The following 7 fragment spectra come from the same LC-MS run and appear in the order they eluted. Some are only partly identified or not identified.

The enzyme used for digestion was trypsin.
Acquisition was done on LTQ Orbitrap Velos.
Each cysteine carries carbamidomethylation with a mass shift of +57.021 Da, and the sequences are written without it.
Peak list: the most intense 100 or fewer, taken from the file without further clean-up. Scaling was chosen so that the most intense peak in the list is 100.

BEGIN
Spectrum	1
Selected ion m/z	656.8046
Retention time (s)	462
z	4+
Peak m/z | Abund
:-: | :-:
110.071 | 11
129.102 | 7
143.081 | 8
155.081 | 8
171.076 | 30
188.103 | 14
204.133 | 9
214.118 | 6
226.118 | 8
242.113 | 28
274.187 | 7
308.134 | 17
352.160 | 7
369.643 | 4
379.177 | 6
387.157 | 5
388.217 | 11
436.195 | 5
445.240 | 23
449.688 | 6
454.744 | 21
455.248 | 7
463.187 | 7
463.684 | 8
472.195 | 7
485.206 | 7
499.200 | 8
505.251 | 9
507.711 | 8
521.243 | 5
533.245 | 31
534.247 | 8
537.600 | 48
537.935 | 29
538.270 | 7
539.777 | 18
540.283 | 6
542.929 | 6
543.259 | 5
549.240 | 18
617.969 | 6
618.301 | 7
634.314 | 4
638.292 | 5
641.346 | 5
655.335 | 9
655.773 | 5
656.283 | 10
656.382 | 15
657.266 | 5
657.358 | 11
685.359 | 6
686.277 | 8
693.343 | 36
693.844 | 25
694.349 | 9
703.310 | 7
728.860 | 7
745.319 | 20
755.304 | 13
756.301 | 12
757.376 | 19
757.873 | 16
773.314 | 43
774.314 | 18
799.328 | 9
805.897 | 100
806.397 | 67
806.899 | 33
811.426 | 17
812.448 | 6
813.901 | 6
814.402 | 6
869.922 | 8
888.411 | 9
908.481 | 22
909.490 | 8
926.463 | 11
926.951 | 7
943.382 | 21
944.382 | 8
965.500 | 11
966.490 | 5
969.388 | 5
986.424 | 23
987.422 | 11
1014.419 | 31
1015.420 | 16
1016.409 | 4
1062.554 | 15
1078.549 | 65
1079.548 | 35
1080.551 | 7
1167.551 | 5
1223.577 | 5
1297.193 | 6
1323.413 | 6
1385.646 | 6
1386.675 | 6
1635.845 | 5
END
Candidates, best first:
  GDRGENGSP(ox)GAPGAP(ox)GHP(ox)GPP(ox)GPVGPSGK	favoured
Marked peaks:
ion	m/z
Imm-H	110.071
y(1)-H2O	129.102
int. P(ox)G-CO	143.081
int. PG	155.081
int. P(ox)G	171.076
y(2)	204.133
y(5)-H2O^2	214.118
int. GAP	226.118
int. P(ox)GA	242.113
int. P(ox)GH	308.134
b(8)^2	387.157
y(4)	388.217
y(5)	445.240
y(10)^2	454.744
y(10)^2 13C	455.248
b(10)-H2O^2	463.187
b(10)-NH3^2	463.684
b(10)^2	472.195
b(11)-NH3^2	499.200
y(17)^3	505.251
b(11)^2	507.711
int. PGAP(ox)GH	533.245
int. PGAP(ox)GH 13C	534.247
y(18)^3	537.600
y(18)^3 13C	537.935
y(18)^3 13C2	538.270
y(12)^2	539.777
y(12)^2 13C	540.283
y(21)^3	617.969
y(21)^3 13C	618.301
b(7)	686.277
y(15)^2	693.343
y(15)^2 13C	693.844
y(15)^2 13C2	694.349
y(16)^2	728.860
a(8)	745.319
b(8)-H2O	755.304
b(8)-H2O 13C	756.301
y(17)^2	757.376
y(17)^2 13C	757.873
b(8)	773.314
b(8) 13C	774.314
y(18)^2	805.897
y(18)^2 13C	806.397
y(18)^2 13C2	806.899
y(9)	811.426
y(20)^2	869.922
y(10)	908.481
y(10) 13C	909.490
b(10)	943.382
b(10) 13C	944.382
y(11)	965.500
a(11)	986.424
a(11) 13C	987.422
b(11)	1014.419
b(11) 13C	1015.420
y(12)	1078.549
y(12) 13C	1079.548
y(12) 13C2	1080.551

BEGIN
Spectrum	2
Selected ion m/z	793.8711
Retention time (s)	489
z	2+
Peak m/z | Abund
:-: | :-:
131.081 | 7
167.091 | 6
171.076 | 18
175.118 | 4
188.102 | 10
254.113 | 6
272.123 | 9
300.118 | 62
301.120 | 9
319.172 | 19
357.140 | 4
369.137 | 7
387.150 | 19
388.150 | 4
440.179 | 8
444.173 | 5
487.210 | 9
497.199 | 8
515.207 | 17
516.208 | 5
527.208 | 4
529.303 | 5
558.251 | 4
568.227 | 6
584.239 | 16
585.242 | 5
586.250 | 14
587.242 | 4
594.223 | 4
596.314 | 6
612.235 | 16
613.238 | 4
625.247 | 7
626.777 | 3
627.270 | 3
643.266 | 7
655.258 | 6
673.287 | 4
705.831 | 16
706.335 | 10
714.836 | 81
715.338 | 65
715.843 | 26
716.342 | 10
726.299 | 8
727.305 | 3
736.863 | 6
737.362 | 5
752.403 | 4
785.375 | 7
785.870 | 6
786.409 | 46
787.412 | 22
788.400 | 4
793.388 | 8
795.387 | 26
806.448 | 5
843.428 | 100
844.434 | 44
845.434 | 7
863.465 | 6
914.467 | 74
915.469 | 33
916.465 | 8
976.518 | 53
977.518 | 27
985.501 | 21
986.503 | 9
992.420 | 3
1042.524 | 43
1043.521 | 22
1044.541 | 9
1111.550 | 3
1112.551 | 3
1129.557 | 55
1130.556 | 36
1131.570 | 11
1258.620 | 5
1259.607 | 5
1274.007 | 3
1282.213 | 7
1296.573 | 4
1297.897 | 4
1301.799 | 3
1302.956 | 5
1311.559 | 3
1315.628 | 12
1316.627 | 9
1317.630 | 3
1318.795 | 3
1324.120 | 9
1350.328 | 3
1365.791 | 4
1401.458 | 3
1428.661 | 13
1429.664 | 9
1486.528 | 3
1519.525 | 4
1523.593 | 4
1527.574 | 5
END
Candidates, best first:
  GTP(ox)GESGAAGP(ox)SGPIGSR	favoured
Marked peaks:
ion	m/z
a(2)	131.081
int. P(ox)G	171.076
y(1)	175.118
b(3)-H2O	254.113
b(3)	272.123
int. P(ox)GE	300.118
int. P(ox)GE 13C	301.120
y(3)	319.172
int. P(ox)GES	387.150
int. P(ox)GES 13C	388.150
b(5)-H2O	440.179
int. P(ox)GESG	444.173
int. P(ox)GESGA	515.207
int. P(ox)GESGA 13C	516.208
b(6)-H2O	527.208
y(5)	529.303
y(16)-H2O^2	705.831
y(16)-H2O^2 13C	706.335
y(16)^2	714.836
y(16)^2 13C	715.338
y(16)^2 13C2	715.843
y(16)^2 13C3	716.342
b(9)-H2O	726.299
b(9)-H2O 13C	727.305
y(8)	786.409
y(8) 13C	787.412
y(9)	843.428
y(9) 13C	844.434
y(9) 13C2	845.434
y(10)	914.467
y(10) 13C	915.469
y(10) 13C2	916.465
y(11)	985.501
y(11) 13C	986.503
y(12)	1042.524
y(12) 13C	1043.521
y(13)-H2O	1111.550
y(13)-H2O 13C	1112.551
y(13)	1129.557
y(13) 13C	1130.556
y(15)	1315.628
y(15) 13C	1316.627
y(15) 13C2	1317.630
y(16)	1428.661
y(16) 13C	1429.664

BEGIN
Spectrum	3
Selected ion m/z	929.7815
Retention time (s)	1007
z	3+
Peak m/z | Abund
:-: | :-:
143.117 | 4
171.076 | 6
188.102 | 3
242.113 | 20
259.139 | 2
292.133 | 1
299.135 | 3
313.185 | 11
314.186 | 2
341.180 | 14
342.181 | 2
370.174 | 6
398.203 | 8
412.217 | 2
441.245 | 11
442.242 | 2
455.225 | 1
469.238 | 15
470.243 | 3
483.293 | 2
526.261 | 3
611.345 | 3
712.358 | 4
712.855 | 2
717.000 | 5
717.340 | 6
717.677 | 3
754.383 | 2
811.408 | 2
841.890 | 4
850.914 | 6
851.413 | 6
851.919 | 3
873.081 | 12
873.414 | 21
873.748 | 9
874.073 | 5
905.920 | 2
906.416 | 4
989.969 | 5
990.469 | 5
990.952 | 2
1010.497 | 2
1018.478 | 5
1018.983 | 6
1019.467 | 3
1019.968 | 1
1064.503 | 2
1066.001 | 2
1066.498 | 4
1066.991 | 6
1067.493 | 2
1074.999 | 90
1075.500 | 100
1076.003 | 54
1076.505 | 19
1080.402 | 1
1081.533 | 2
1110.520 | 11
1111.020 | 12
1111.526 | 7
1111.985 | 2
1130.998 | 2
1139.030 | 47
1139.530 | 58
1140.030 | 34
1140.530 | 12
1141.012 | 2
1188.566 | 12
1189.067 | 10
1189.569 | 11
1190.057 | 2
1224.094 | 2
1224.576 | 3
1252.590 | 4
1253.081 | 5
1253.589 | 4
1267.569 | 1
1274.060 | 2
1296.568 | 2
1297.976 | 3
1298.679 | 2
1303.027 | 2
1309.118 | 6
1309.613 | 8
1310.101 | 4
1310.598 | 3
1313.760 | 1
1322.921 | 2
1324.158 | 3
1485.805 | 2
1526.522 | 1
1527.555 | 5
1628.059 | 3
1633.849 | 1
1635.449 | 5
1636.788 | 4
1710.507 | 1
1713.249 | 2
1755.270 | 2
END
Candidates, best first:
  GIP(ox)GAVGAP(ox)GPAGASGDRGEAGAAGPSGP(ox)AGPR	outside chance
  GIP(ox)GAVGAP(ox)GPAGASGDRGEAGAAGPSGPAGP(ox)R	outside chance
  GIP(ox)GAVGAP(ox)GPAGASGDRGEAGAAGP(ox)SGPAGPR	outside chance
These differ only in where the modification sits.
Marked peaks for the first candidate:
ion	m/z
a(2)	143.117
int. P(ox)G	171.076
int. P(ox)GA	242.113
int. GAP(ox)G	299.135
a(4)	313.185
a(4) 13C	314.186
b(4)	341.180
b(4) 13C	342.181
int. P(ox)GAVG	398.203
b(5)	412.217
int. P(ox)GAVGA	469.238
int. P(ox)GAVGA 13C	470.243
y(16)^2	712.358
y(16)^2 13C	712.855
y(8)	754.383
y(9)	811.408
y(19)^2	841.890
y(31)^3	873.081
y(31)^3 13C	873.414
y(31)^3 13C2	873.748
y(21)^2	905.920
y(21)^2 13C	906.416
y(23)^2	989.969
y(23)^2 13C	990.469
y(12)	1010.497
y(24)^2	1018.478
y(24)^2 13C	1018.983
y(13)-NH3	1064.503
b(26)^2	1066.001
y(25)-NH3^2	1066.498
y(25)-NH3^2 13C	1066.991
y(25)-NH3^2 13C2	1067.493
y(25)^2	1074.999
y(25)^2 13C	1075.500
y(25)^2 13C2	1076.003
y(25)^2 13C3	1076.505
y(13)	1081.533
y(26)^2	1110.520
y(26)^2 13C	1111.020
y(26)^2 13C2	1111.526
y(27)^2	1139.030
y(27)^2 13C	1139.530
y(27)^2 13C2	1140.030
y(27)^2 13C3	1140.530
y(28)^2	1188.566
y(28)^2 13C	1189.067
y(28)^2 13C2	1189.569
y(29)^2	1224.094
y(30)^2	1252.590
y(31)^2	1309.118
y(31)^2 13C	1309.613

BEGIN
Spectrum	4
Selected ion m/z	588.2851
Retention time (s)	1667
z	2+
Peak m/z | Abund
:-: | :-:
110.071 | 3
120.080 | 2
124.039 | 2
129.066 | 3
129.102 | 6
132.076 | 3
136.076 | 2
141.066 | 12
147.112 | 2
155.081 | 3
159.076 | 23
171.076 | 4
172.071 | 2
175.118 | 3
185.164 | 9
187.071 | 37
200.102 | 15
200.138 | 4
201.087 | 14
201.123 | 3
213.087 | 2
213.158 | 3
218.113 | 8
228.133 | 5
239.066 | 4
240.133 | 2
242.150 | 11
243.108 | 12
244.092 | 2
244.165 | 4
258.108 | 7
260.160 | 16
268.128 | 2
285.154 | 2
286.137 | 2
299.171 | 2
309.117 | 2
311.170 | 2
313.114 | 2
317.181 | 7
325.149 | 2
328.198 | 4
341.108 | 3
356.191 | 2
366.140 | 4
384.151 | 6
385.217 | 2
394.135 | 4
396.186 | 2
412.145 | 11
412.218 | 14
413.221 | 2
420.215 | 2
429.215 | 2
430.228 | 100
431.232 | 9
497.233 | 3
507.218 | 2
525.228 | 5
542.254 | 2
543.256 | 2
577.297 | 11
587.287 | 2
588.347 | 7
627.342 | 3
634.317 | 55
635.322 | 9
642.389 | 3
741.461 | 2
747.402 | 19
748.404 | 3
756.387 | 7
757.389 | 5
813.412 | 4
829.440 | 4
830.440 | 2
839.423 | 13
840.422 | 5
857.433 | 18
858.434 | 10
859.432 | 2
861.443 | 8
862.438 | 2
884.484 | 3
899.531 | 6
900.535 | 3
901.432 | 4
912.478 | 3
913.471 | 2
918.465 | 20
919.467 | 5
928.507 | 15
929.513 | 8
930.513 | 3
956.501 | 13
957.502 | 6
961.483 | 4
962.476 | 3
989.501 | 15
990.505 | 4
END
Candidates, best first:
  GEAGNIGFP(ox)GP(ox)K	favoured
Marked peaks:
ion	m/z
Imm-F	120.080
int. AG	129.066
y(1)-H2O	129.102
y(1)	147.112
a(2)	159.076
int. P(ox)G	171.076
int. GN	172.071
b(2)	187.071
int. NI-CO	200.138
int. EA	201.087
int. NI	228.133
y(2)-H2O	242.150
int. AGN	243.108
b(3)	258.108
y(2)	260.160
int. GNI	285.154
y(3)-H2O	299.171
y(3)	317.181
int. AGNI	356.191
b(5)-NH3	412.145
y(4)-H2O	412.218
y(4)-H2O 13C	413.221
y(4)	430.228
y(4) 13C	431.232
b(6)-NH3	525.228
b(6)	542.254
y(5)	577.297
y(6)	634.317
y(6) 13C	635.322
y(7)	747.402
y(7) 13C	748.404
y(8)	861.443
y(9)-NH3	901.432
y(9)	918.465
y(9) 13C	919.467
y(10)	989.501
y(10) 13C	990.505

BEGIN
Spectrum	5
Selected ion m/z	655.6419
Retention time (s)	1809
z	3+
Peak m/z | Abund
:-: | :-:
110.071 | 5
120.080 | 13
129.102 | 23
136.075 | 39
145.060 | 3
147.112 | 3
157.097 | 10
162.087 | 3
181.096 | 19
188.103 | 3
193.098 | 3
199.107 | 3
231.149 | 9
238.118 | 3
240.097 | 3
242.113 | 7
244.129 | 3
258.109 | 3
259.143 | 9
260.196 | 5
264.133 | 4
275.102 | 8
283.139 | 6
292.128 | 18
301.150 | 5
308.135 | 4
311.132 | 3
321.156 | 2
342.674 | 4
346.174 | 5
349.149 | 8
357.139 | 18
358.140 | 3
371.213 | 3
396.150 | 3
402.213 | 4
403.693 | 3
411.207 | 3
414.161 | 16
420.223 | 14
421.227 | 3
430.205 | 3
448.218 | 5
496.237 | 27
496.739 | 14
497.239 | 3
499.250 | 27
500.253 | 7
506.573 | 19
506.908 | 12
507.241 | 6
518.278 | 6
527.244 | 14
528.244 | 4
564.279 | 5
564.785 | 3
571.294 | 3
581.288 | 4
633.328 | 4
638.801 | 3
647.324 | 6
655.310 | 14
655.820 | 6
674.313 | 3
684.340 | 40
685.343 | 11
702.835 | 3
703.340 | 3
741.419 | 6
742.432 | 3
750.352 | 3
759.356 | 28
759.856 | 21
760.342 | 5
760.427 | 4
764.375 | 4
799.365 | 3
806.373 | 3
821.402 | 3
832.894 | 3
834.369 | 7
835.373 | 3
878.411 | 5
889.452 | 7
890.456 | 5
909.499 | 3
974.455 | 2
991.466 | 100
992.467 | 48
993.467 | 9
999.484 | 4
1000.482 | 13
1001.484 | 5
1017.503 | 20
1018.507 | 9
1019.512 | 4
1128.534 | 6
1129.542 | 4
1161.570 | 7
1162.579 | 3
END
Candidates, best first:
  GVSGFP(ox)GADGIP(ox)GHP(ox)GQGGPR	favoured
  GVSGFP(ox)GADGIP(ox)GHPGQGGP(ox)R	outside chance
These differ only in where the modification sits.
Marked peaks for the first candidate:
ion	m/z
Imm-H	110.071
Imm-F	120.080
a(2)	129.102
int. SG	145.060
b(2)	157.097
int. P(ox)GA	242.113
b(3)	244.129
b(4)-H2O	283.139
int. SGF	292.128
b(4)	301.150
int. P(ox)GH	308.135
y(7)^2	342.674
int. P(ox)GAD	357.139
int. P(ox)GAD 13C	358.140
y(8)^2	411.207
int. P(ox)GADG	414.161
a(5)	420.223
a(5) 13C	421.227
b(5)-H2O	430.205
b(5)	448.218
y(10)^2	496.237
y(10)^2 13C	496.739
y(10)^2 13C2	497.239
int. P(ox)GADGI	527.244
int. P(ox)GADGI 13C	528.244
y(6)	571.294
y(12)^2	581.288
y(13)^2	638.801
y(14)^2	674.313
y(7)	684.340
y(7) 13C	685.343
y(15)^2	702.835
y(15)^2 13C	703.340
y(16)-H2O^2	750.352
y(16)^2	759.356
y(16)^2 13C	759.856
y(8)	821.402
y(17)^2	832.894
y(9)	878.411
b(11)	974.455
y(10)	991.466
y(10) 13C	992.467
y(10) 13C2	993.467
y(12)	1161.570
y(12) 13C	1162.579

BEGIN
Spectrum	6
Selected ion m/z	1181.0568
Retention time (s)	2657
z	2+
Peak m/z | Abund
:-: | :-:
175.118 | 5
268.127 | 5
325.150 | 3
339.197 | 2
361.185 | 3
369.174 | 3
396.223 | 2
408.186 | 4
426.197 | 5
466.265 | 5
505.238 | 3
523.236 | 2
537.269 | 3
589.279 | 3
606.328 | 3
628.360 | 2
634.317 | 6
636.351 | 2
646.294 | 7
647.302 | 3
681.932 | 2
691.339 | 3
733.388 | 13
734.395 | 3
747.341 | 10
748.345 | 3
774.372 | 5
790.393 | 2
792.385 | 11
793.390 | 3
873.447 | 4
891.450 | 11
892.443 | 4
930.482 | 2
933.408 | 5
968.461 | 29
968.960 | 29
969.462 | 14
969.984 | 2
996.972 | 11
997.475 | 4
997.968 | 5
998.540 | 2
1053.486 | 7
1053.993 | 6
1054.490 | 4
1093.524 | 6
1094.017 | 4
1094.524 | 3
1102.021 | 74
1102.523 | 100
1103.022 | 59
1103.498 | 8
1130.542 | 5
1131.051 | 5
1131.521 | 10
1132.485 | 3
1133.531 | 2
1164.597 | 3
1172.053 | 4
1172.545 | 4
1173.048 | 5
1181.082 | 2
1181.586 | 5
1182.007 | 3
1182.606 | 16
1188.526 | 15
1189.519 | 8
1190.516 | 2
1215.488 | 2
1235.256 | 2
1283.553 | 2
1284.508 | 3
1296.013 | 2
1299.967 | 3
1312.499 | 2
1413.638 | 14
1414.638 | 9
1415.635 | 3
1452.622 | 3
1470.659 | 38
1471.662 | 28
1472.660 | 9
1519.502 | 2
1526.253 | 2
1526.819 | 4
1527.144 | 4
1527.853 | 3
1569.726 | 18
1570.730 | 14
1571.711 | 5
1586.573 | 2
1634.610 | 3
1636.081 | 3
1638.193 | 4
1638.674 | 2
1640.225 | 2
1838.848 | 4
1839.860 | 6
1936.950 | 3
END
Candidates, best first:
  TGPP(ox)GPP(ox)GVVGPQGPTGETGPMGER	favoured
Marked peaks:
ion	m/z
y(1)	175.118
int. GPP(ox)	268.127
int. GPP(ox)G	325.150
y(3)	361.185
b(4)	369.174
b(5)-H2O	408.186
b(5)	426.197
int. PP(ox)GVV	466.265
b(6)-H2O	505.238
y(5)	589.279
y(6)	646.294
y(6) 13C	647.302
y(7)	747.341
y(7) 13C	748.345
b(9)-H2O	774.372
b(9)	792.385
b(9) 13C	793.390
b(10)-H2O	873.447
b(10)	891.450
y(9)	933.408
y(20)^2	968.461
y(20)^2 13C	968.960
y(20)^2 13C2	969.462
y(21)^2	996.972
y(21)^2 13C	997.475
y(22)^2	1053.486
y(22)^2 13C	1053.993
y(22)^2 13C2	1054.490
y(23)^2	1102.021
y(23)^2 13C	1102.523
y(23)^2 13C2	1103.022
y(24)^2	1130.542
y(24)^2 13C	1131.051
p-H2O^2	1172.053
p-H2O^2 13C	1172.545
p-H2O^2 13C2	1173.048
y(12)	1188.526
y(12) 13C	1189.519
y(12) 13C2	1190.516
y(14)	1413.638
y(14) 13C	1414.638
y(14) 13C2	1415.635
y(15)	1470.659
y(15) 13C	1471.662
y(15) 13C2	1472.660
y(16)	1569.726
y(16) 13C	1570.730
y(19)	1838.848
y(19) 13C	1839.860

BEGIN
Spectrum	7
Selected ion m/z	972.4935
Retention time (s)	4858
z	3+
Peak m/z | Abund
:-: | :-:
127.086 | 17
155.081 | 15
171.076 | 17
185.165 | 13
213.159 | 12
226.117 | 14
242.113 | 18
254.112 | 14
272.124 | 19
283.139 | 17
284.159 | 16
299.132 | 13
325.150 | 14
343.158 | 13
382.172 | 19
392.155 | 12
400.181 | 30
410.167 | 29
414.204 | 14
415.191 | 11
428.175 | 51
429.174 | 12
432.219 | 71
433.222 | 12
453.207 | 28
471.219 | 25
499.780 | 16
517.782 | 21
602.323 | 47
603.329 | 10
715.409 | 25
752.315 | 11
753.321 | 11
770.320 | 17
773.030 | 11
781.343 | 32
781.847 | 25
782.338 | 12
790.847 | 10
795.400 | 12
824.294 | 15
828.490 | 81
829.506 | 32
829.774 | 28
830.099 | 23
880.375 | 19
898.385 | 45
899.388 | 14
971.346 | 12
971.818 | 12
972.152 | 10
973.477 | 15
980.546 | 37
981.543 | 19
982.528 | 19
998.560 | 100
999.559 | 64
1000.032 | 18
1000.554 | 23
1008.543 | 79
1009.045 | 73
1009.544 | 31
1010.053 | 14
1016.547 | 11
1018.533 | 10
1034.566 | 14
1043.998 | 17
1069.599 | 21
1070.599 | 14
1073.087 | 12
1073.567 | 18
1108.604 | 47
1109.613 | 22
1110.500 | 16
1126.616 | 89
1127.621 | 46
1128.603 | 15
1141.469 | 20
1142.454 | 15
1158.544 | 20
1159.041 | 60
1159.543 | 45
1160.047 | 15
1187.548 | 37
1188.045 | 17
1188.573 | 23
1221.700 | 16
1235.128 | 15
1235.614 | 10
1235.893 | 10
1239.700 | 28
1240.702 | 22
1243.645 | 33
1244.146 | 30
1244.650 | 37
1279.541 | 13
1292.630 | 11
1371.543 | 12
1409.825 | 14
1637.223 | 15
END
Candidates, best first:
  GPSGEP(ox)GTAGAPGTAGPQGLLGAP(ox)GILGLP(ox)GSR	favoured
Marked peaks:
ion	m/z
a(2)	127.086
b(2)	155.081
int. P(ox)G	171.076
int. PQ	226.117
b(3)	242.113
int. P(ox)GT-H2O	254.112
int. P(ox)GT	272.124
int. GPQ	283.139
int. P(ox)GI	284.159
b(4)	299.132
int. P(ox)GTA	343.158
a(5)	400.181
b(5)-H2O	410.167
y(4)-H2O	414.204
y(4)-NH3	415.191
b(5)	428.175
b(5) 13C	429.174
y(4)	432.219
y(4) 13C	433.222
int. P(ox)GTAGA	471.219
y(10)^2	499.780
y(6)	602.323
y(6) 13C	603.329
y(7)	715.409
b(9)-H2O	752.315
b(9)	770.320
y(8)	828.490
b(11)-H2O	880.375
b(11)	898.385
b(11) 13C	899.388
y(10)-H2O	980.546
y(10)-H2O 13C	981.543
y(10)	998.560
y(10) 13C	999.559
y(10) 13C2	1000.554
y(11)	1069.599
y(11) 13C	1070.599
y(24)^2	1073.567
y(12)-H2O	1108.604
y(12)-H2O 13C	1109.613
y(12)	1126.616
y(12) 13C	1127.621
y(13)-H2O	1221.700
y(13)	1239.700
y(13) 13C	1240.702